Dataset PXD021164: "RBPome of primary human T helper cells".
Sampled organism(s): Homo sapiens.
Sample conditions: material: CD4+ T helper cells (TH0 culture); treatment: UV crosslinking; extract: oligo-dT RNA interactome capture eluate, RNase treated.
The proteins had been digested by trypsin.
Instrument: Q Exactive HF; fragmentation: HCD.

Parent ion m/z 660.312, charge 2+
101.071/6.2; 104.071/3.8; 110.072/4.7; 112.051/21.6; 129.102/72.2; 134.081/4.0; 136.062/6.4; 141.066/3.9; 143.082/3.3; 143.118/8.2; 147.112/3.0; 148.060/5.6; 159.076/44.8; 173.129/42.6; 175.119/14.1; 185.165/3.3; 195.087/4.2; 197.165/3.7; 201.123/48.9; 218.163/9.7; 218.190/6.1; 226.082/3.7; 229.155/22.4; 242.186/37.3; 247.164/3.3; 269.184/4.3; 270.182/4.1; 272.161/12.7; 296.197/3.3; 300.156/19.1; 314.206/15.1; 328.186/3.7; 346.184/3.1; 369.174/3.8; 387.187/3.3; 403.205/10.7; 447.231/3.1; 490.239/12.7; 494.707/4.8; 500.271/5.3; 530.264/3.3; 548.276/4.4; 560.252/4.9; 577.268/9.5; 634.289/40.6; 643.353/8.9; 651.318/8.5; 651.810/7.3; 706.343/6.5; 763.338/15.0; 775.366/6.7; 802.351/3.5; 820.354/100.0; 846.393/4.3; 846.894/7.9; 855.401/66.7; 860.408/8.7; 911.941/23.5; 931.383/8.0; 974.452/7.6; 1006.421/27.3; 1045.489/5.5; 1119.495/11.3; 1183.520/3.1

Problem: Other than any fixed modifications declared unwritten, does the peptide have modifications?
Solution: Yes, it bears carbamidomethylation on E4.

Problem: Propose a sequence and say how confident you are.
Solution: SLLE[+57.0215]GEGSSGGGGR (0.90)

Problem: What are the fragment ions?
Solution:
820.354: y10
201.123: b2
173.129: a2
634.289: y8
1006.421: y11
300.156: internal-LE[+57.0215]
314.206: b3
763.338: y9
175.119: y1
272.161: internal-LE[+57.0215]-28
490.239: y6
1119.495: y12
403.205: y5
577.268: y7
974.452: b10
500.271: b4
560.252: y12^2
494.707: y11-18^2
802.351: y10-18
296.197: b3-18
346.184: y4

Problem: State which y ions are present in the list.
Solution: y1, y4, y5, y6, y7, y8, y9, y10, y11 and y12.

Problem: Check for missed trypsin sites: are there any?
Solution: None.